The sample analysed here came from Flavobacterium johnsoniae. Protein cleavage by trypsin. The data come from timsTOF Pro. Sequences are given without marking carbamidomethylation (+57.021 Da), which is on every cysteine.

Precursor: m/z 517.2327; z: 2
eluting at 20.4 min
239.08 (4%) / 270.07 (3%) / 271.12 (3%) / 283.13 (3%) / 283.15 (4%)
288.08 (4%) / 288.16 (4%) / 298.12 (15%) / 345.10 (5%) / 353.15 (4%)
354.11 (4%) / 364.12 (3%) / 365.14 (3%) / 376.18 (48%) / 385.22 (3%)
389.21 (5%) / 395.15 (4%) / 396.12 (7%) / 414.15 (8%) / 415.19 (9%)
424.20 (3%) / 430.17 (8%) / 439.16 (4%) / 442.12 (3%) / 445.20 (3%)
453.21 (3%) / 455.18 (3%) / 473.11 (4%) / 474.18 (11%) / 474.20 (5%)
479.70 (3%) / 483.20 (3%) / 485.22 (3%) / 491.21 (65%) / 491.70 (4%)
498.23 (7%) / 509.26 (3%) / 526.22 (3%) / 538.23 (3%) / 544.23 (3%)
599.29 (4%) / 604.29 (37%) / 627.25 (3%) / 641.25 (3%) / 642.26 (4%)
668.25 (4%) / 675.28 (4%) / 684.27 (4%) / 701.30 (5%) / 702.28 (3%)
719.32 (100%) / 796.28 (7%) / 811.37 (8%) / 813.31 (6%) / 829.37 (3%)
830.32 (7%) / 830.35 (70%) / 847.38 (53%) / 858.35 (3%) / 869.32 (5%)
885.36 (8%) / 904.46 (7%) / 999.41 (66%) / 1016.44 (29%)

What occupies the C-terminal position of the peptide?
Lysine (K).

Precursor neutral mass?
Multiplying (m/z − 1.00728) by 2 gives a neutral mass of 1032.451 Da.

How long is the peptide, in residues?
9 residues in total.

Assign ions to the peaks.
376.18: y4 | 491.21: y5 | 604.29: y6 | 719.32: y7 | 847.38: y8 | 424.20: y8(2+) | 430.17: b3 | 830.32: b7 | 474.18: y5-17 | 829.37: y8-18 | 830.35: y8-17 | 415.19: y8-18(2+) | 298.12: b2-17 | 526.22: b4-17 | 813.31: b7-17 | 288.08: N[Deamidated]GD internal | 345.10: N[Deamidated]GDG internal

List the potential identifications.
  WQDLN[Deamidated]GDGK: 0.99

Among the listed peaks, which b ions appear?
b3 and b7.

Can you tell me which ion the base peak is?
The annotation at m/z 719.32 is y7, which stands for the last 7 residues (DLNGDGK), charge 1+.